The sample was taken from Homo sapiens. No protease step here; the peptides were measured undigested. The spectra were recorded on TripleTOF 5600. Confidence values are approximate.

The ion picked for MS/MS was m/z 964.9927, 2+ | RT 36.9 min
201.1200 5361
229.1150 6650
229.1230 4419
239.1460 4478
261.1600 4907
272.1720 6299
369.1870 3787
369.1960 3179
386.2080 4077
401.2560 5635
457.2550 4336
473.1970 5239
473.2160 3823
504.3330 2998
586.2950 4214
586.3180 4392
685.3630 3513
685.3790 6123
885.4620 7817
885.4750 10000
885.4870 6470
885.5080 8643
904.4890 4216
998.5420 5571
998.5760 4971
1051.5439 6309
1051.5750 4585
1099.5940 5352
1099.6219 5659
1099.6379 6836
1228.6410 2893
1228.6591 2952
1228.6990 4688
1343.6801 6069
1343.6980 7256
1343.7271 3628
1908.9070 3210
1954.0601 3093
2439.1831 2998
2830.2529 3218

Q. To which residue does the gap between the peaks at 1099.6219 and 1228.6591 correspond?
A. The interval measures 129.0372 and matches glutamate (E), residue mass 129.0426.

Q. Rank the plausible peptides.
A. DLEDLDETISIVEANPR (confident, 99%)

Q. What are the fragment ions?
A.
mz,ion
201.1200,a2
229.1150,b2
272.1720,y2
369.1870,y3-NH3
386.2080,y3
457.2550,y4
473.1970,b4
586.2950,b5
685.3630,y6
885.4750,y8
998.5760,y9
1099.6219,y10
1228.6591,y11
1343.6801,b12

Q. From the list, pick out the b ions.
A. b2, b4, b5 and b12.

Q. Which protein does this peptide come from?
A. Syntaxin-6 (STX6, O43752), residues 60 to 76.